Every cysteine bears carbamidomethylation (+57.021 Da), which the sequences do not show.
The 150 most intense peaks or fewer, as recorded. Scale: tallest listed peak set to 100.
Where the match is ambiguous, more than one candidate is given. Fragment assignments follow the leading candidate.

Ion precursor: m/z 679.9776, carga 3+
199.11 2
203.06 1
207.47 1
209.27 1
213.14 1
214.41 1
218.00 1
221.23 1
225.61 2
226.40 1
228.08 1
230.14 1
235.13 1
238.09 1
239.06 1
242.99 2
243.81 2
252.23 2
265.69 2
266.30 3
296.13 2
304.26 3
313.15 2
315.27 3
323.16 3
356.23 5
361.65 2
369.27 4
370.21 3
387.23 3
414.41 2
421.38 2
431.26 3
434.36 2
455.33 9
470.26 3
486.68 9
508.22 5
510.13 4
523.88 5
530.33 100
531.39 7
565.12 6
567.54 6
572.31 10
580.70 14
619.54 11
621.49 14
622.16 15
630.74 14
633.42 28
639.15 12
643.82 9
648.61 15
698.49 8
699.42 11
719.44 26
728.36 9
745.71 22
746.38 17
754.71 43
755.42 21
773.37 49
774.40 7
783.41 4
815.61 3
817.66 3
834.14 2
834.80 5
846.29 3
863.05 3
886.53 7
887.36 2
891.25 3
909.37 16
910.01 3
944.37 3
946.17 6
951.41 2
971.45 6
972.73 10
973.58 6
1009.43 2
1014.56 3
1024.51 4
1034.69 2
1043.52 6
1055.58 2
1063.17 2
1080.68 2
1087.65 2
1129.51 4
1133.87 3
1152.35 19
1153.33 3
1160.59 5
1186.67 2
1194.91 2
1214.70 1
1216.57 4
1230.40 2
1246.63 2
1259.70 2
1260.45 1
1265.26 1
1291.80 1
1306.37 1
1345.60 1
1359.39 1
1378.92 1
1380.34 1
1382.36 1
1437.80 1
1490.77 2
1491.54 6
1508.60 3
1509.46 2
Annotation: 304.26 -> y2 +ER | 530.33 -> y4 +PE | 265.69 -> y4²⁺ | 773.37 -> y7 +DGA | 387.23 -> y7²⁺ | 886.53 -> y8 +I | 1014.56 -> y9 +Q | 1129.51 -> y10 +D | 783.41 -> y14²⁺ | 834.14 -> y15²⁺ +T | 315.27 -> b3 +[Acetyl]-SGK | 746.38 -> b8 | 909.37 -> b9 +Y | 1024.51 -> b10 +D | 1152.35 -> b11 +Q | 633.42 -> b12²⁺ +I | 719.44 -> b14²⁺ +DG | 1508.60 -> b15 +A | 754.71 -> b15²⁺ | 728.36 -> b8-H2O | 745.71 -> b15-H2O²⁺ | 455.33 -> b9²⁺ or b5-H2O | 531.39 -> y4 isotope | 774.40 -> y7 isotope | 887.36 -> y8 isotope | 1153.33 -> b11 isotope | 1509.46 -> b15 isotope
Putative peptide: [Acetyl]-SGKGTAMAYDQIDGAPEER, probability 80%; none of these, probability 20%

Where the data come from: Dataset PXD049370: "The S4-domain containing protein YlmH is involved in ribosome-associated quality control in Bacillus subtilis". Sample from Bacillus subtilis subsp. subtilis str. 168. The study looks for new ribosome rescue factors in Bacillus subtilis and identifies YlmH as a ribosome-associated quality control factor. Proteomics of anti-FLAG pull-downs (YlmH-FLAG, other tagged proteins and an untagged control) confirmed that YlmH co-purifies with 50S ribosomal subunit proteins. Sample details: strain: 168; material: cells; medium: LB; extract: anti-FLAG affinity pull-down, in-gel tryptic digest. Proteins were subjected to digestion with trypsin. Instrument for these spectra: Q Exactive Plus. Fragment masses are of low resolution, good to about 0.5 m/z.